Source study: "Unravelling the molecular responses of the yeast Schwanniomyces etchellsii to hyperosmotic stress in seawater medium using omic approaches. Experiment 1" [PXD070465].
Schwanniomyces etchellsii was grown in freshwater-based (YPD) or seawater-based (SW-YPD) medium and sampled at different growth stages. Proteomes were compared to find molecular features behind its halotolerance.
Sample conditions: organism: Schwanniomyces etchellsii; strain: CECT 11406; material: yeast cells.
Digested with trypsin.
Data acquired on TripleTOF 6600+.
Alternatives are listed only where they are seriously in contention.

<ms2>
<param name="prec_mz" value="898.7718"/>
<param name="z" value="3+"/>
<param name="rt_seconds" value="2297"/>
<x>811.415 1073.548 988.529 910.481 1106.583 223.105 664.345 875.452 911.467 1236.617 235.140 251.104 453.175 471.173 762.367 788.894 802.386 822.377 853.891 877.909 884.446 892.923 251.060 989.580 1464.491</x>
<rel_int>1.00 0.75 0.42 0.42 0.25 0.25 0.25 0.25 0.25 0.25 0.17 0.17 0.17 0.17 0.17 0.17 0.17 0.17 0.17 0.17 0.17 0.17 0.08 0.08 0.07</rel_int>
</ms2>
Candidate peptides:
1. YSQVFHLIPDGNSYYVFNDIFR (0.85)
Chemical formula: C128H176N30O35 | Theoretical neutral mass: 2693.2914 Da | Precursor mass error: +0.8 ppm | Explained intensity: 70% | Bonds covered: 9 of 21
Peak labels:
mz,ion
811.42,y6+
1073.55,y8+
988.53,b8+
910.48,y7+
223.11,a2+
664.35,y5+
875.45,b7+
1236.62,y9+
251.10,b2+
762.37,b6+
802.39,b14-H2O++
853.89,y14++
892.92,b15++